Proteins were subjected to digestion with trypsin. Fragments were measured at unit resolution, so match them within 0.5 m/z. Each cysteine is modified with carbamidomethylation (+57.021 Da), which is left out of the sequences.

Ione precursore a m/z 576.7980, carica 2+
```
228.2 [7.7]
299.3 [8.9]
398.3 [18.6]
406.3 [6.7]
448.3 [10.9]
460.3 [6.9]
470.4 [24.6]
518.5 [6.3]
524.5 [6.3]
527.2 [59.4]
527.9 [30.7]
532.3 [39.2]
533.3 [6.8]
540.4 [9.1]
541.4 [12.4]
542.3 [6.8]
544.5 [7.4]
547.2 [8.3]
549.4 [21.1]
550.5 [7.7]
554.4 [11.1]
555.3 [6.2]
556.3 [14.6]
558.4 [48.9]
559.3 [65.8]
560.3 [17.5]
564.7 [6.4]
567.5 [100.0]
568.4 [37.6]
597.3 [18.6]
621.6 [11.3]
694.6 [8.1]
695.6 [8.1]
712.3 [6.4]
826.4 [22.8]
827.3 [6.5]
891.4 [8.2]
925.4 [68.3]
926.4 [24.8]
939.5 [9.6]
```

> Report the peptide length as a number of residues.
Residue count: 10.

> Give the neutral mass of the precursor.
The neutral mass is 1151.581 Da, from (m/z − 1.00728) × 2.

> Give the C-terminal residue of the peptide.
It is lysine (K).

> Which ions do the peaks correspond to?
567.5 precursor-H2O++
925.4 y8+
527.2 y9++
926.4 y8+ 13C
826.4 y7+
597.3 y5+
556.3 b5+
299.3 a3+ or y5++
228.2 b2+
827.3 y7+ 13C
712.3 y6+
518.5 y9-H2O++

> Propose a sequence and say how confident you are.
VKVNDETYGK
Confidence: 99%

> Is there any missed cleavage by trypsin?
Yes; the enzyme missed 1, after K2.

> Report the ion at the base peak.
At m/z 567.5 the ion is precursor-H2O++, which denotes the whole peptide after loss of water.